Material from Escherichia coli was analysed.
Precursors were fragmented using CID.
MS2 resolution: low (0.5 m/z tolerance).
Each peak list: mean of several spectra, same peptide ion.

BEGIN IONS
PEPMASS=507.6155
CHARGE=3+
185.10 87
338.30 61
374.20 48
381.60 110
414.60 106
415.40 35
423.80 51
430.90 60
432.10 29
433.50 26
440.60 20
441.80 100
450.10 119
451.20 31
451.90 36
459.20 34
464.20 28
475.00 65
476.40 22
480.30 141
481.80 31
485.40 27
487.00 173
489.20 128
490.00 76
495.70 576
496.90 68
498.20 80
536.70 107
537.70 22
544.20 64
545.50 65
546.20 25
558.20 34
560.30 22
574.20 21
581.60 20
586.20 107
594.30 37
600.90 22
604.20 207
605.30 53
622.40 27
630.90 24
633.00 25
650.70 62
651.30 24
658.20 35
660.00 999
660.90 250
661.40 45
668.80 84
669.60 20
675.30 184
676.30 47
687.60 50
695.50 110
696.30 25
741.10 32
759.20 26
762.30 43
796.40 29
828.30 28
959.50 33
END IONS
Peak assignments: {"374.20": "y3 +NLK", "604.20": "y5 +ET", "675.30": "y6 +A", "762.30": "y7 +S", "381.60": "y7(2+)", "489.20": "y10(2+) +GGT", "668.80": "y13(2+) +FVI", "185.10": "b2 +IA", "544.20": "b5 +FVI", "459.20": "b10(2+)", "574.20": "b12(2+) +ET", "480.30": "y10-H2O(2+)", "536.70": "y11-H2O(2+)", "660.00": "y13-H2O(2+)", "695.50": "y14-H2O(2+)", "414.60": "b9-H2O(2+)", "450.10": "b10-H2O(2+)", "586.20": "y5-H2O or y12-H2O(2+)", "605.30": "y5 isotope", "676.30": "y6 isotope"}
Candidates, best first:
#1 IAFVIGGTSAETNLK | almost certain
Cleavages seen: 6 of 14
Order not fixed by the main ion series: I1-A2, F3-I5, G6-T8, E11-T12, N13-K15